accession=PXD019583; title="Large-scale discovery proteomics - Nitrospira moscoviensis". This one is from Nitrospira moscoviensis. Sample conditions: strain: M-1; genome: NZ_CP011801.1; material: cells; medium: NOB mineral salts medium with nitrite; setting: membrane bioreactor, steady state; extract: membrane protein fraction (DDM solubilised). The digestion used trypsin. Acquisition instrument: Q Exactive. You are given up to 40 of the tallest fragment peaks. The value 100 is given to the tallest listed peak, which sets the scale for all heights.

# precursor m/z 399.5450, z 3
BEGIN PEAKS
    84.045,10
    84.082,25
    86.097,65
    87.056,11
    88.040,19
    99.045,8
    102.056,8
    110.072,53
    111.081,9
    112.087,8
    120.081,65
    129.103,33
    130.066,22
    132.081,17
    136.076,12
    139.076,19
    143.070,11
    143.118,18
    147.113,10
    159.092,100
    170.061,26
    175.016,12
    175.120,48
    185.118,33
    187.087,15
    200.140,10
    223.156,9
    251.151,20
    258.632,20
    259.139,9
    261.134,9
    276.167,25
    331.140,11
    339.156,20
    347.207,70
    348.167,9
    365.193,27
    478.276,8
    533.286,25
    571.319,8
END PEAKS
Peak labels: y1 175.12; y2 276.17; y3 347.21; y4 533.29; b3 365.19; b4 478.28; y2-17 259.14; y4-17(2+) 258.63; b3-17 348.17; a1 87.06; a2 200.14; LH-28 internal 223.16; LH internal 251.15; imm. L/I 86.10; imm. H 110.07; imm. R-17 112.09; imm. W 159.09
Shortlist: {"NLHIN(+0.98)AWATR": 0.90}
Matched intensity: 55%; Backbone bonds with an ion: 6 of 9; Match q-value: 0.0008; Organism: Nitrospira moscoviensis; Precursor neutral mass: 1195.613 Da